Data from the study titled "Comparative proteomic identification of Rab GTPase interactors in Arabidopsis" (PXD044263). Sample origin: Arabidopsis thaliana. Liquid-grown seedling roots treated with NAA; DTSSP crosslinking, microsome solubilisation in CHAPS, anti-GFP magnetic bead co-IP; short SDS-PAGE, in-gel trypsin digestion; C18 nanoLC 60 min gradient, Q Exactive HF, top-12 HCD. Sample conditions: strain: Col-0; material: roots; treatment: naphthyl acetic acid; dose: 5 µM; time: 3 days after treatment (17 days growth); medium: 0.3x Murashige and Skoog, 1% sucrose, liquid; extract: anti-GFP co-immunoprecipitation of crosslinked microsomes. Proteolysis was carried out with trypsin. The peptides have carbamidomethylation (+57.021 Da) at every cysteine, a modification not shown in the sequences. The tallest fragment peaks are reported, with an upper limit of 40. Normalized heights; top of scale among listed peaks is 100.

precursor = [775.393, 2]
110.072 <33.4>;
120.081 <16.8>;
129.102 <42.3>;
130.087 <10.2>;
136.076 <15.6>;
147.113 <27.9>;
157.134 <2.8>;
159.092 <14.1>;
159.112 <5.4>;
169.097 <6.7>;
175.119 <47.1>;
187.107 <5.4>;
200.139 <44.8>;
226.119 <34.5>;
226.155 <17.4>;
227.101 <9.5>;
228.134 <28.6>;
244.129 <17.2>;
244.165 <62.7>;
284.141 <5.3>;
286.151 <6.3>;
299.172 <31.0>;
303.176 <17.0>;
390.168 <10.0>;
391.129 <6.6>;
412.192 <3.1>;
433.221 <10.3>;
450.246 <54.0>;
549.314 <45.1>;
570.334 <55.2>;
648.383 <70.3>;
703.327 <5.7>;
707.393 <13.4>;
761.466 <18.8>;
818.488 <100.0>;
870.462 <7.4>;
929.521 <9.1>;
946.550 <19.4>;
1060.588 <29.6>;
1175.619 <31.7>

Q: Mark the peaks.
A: y7 at 818.49 | y5 at 648.38 | y3 at 450.25 | y1 at 175.12 | y4 at 549.31 | b3-H2O at 226.12 | y10 at 1175.62 | int(QGI) at 299.17 | y9 at 1060.59 | y8 at 946.55 | y6 at 761.47 | b3 at 244.13 | y2 at 303.18 | immonium F at 120.08 | y3-NH3 at 433.22 | y8-NH3 at 929.52 | b2-H2O at 169.10 | int(SGMD) at 391.13 | y2-NH3 at 286.15 | b2 at 187.11 | a2 at 159.11

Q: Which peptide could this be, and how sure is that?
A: VSGMDNQGIVVFQR - near certain, 99%

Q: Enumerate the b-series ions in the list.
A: b2 and b3.